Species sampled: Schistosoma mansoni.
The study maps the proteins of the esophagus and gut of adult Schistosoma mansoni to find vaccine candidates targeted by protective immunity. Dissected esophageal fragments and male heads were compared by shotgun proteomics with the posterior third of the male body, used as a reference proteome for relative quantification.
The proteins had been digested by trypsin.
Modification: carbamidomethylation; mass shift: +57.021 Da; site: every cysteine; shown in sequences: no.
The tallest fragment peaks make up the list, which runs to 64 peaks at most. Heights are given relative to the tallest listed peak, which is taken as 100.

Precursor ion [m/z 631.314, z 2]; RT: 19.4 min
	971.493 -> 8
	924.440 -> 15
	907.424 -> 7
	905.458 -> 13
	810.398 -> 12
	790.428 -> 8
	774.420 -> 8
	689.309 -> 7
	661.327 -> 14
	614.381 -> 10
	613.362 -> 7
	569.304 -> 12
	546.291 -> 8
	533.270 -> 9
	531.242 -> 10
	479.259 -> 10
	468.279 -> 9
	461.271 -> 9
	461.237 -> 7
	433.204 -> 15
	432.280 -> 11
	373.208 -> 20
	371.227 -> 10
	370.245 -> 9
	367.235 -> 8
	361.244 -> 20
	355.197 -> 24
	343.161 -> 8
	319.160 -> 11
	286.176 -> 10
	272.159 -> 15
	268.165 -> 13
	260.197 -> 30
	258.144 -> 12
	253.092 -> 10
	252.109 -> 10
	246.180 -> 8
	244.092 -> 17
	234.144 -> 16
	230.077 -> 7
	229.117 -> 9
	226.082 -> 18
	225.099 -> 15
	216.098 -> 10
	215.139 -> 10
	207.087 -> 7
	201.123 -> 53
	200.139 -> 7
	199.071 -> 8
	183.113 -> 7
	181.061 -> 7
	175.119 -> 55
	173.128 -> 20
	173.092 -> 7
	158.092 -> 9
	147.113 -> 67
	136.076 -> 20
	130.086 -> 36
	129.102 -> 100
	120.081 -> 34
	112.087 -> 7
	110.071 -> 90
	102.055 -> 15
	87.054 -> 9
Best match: LSHNTYLNGDK
Reliability: 99%
Chemical formula: C54H84N16O19
Calculated monoisotopic mass: 1260.6099 Da
Bond coverage: 7 of 10
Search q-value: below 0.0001
Precursor neutral mass: 1260.613 Da
Order not shown by the fragments: L1-S2, T5-Y6, G9-D10
Peaks accounted for:
87.05: Imm-N
110.07: Imm-H
129.10: y1-H2O
130.09: y1-NH3
136.08: Imm-Y
147.11: y1
173.13: a2
183.11: b2-H2O
201.12: b2
319.16: y3
433.20: y4
546.29: y5
810.40: y7
924.44: y8